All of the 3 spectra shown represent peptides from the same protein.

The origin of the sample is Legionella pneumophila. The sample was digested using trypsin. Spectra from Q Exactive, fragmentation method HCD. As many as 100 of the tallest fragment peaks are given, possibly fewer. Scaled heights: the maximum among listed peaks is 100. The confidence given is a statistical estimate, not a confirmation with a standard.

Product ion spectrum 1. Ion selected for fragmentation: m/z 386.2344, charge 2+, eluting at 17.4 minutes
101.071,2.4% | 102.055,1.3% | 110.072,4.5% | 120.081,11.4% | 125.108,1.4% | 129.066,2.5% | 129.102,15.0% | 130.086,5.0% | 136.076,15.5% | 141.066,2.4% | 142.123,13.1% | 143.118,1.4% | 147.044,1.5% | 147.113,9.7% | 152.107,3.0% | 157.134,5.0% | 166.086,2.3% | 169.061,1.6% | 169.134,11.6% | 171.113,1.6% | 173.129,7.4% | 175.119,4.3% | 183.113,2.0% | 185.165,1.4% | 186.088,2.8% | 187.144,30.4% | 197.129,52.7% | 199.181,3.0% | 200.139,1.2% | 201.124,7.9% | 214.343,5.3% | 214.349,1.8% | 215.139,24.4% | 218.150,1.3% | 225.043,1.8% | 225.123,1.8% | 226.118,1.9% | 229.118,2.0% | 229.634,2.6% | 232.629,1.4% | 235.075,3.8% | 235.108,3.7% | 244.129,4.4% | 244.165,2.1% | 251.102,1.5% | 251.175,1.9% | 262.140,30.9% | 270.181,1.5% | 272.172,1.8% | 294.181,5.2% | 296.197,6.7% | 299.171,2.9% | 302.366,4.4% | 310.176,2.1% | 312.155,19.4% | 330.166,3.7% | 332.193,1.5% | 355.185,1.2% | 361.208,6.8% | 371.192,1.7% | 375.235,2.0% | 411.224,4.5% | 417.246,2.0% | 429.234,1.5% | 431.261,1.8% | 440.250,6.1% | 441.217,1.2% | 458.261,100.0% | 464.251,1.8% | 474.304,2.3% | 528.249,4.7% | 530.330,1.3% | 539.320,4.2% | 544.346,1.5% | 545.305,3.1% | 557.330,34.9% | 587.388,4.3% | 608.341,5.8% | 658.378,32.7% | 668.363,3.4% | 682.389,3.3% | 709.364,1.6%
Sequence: ITVPVDK, probability 0.99
Ions assigned: 458.261 = y4; 197.129 = b2-H2O; 557.330 = y5; 658.378 = y6; 262.140 = y2; 187.144 = a2; 215.139 = b2; 312.155 = int. PVD; 129.102 = y1-H2O; 147.113 = y1; 201.124 = int. TV; 173.129 = int. TV-CO; 361.208 = y3; 296.197 = b3-H2O; 440.250 = y4-H2O; 130.086 = y1-NH3; 411.224 = int. VPVD; 244.129 = y2-H2O; 539.320 = y5-H2O; 229.634 = y4++; 183.113 = int. TV-H2O

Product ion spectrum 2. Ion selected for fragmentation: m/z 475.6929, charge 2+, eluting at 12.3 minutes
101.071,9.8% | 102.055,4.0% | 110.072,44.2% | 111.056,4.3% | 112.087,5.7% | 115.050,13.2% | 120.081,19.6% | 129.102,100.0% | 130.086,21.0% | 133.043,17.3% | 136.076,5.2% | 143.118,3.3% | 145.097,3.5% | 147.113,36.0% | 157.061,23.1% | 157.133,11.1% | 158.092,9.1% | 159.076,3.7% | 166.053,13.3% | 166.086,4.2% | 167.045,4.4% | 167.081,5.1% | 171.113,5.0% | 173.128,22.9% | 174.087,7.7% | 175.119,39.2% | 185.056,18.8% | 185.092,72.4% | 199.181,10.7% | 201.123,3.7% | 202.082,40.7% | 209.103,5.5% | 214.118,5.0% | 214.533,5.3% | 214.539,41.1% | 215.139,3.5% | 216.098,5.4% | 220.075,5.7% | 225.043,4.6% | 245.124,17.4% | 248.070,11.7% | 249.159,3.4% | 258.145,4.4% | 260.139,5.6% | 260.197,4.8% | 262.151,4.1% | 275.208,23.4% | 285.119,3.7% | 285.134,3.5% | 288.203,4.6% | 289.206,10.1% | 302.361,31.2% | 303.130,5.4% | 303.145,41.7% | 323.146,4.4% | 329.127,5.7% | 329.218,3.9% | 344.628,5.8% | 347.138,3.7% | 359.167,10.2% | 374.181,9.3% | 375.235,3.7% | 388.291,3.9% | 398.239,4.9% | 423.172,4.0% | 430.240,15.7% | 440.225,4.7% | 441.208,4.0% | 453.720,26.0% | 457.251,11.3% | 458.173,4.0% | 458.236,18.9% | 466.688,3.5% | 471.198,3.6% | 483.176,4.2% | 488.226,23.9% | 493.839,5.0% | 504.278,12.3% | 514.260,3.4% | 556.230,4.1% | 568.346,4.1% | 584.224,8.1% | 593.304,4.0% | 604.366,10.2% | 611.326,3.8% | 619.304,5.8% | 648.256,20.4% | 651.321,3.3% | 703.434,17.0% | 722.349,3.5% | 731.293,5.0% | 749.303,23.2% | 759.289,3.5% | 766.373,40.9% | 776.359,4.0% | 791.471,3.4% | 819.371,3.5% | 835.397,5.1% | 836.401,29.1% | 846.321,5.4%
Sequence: SNTC(+57.02)NAHF, probability 0.99
Ions assigned: 110.072 = H immonium; 303.145 = y2; 202.082 = b2; 488.226 = y4; 749.303 = y6; 648.256 = y5; 120.081 = F immonium; 185.056 = b2-NH3; 133.043 = C(cam) immonium; 374.181 = y3; 174.087 = a2; 303.130 = b3; 846.321 = y7-NH3; 731.293 = y6-H2O; 323.146 = int. NAH; 166.086 = y1; 483.176 = int. C(+57.02)NAH; 423.172 = y7-H2O++; 285.119 = b3-H2O; 471.198 = y4-NH3; 285.134 = y2-H2O; 466.688 = parent-H2O++

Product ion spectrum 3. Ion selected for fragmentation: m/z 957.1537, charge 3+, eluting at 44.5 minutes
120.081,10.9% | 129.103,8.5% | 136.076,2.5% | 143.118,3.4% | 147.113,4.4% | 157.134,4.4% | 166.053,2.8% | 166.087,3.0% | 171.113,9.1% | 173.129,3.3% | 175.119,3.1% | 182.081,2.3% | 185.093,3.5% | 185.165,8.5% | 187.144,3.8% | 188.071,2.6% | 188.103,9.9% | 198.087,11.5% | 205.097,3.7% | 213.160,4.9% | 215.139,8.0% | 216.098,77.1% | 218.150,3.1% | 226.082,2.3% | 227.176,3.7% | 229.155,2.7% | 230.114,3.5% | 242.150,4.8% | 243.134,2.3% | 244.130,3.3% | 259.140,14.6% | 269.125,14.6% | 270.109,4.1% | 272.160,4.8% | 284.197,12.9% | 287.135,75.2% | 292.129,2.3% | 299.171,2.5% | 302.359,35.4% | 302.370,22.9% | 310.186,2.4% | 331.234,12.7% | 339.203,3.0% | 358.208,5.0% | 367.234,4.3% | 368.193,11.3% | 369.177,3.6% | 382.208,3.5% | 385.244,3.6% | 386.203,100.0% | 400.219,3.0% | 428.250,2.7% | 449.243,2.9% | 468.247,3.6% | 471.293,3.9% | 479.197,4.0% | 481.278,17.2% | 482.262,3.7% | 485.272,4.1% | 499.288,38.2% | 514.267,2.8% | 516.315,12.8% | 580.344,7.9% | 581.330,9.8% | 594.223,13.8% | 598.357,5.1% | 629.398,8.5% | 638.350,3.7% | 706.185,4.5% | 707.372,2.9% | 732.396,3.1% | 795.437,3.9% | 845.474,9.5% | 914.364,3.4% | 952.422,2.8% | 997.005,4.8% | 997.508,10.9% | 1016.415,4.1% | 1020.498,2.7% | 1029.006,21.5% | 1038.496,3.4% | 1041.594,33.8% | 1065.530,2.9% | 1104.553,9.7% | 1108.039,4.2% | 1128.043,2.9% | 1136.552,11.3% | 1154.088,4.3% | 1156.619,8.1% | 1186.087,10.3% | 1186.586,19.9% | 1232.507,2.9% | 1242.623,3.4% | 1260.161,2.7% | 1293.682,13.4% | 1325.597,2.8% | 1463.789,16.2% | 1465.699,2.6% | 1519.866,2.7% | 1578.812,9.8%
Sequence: NTAVIVGSAPSFM(+15.99)N(+0.98)GIHDPVSELGQLAK, probability 0.99
Ions assigned: 386.203 = b4; 216.098 = b2; 287.135 = b3; 499.288 = b5; 1041.594 = y10; 1029.006 = y19++; 1186.586 = y23++ iso1; 481.278 = b5-H2O; 1463.789 = y14; 269.125 = b3-H2O; 259.140 = a3; 594.223 = int. PSFM(+15.99)N(+0.98); 1293.682 = y12; 284.197 = int. AVI; 516.315 = y5; 331.234 = y3; 198.087 = b2-H2O; 1136.552 = y22++; 368.193 = b4-H2O; 120.081 = F immonium; 997.508 = y19-CH4SO++ iso1; 1186.087 = y23++; 188.103 = a2; 581.330 = b6-NH3; 1578.812 = y15; 1104.553 = y22-CH4SO++; 845.474 = y8; 171.113 = int. AV; 129.103 = y1-H2O; 629.398 = y6; 185.165 = int. VI-CO; 1156.619 = y11; 215.139 = int. EL-CO; 580.344 = b6-H2O; 598.357 = b6; 358.208 = a4; 213.160 = int. VI; 272.160 = int. TAV; 997.005 = y19-CH4SO++; 242.150 = int. QL; 147.113 = y1; 1154.088 = y23-CH4SO++; 1108.039 = y21++; 270.109 = b3-NH3; 479.197 = int. PSFM(+15.99); 795.437 = b9-H2O; 471.293 = a5; 482.262 = b5-NH3; 638.350 = b7-NH3; 369.177 = b4-NH3; 385.244 = int. TAVI; 185.093 = int. PS; 1242.623 = y24++; 143.118 = int. AV-CO; 244.130 = int. VGS; 218.150 = y2; 732.396 = y14++; 1128.043 = y22-NH3++; 1020.498 = y19-NH3++; 299.171 = int. LGQ; 243.134 = int. EL

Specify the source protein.
Probable sphingosine-1-phosphate lyase (lpg2176, Q5ZTI6).

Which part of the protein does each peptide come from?
ITVPVDK (267-273), NTAVIVGSAPSFMNGIHDPVSELGQLAK (290-317), SNTCNAHF (471-478).

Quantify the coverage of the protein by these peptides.
They cover 7% of the protein, 43 of its 601 residues.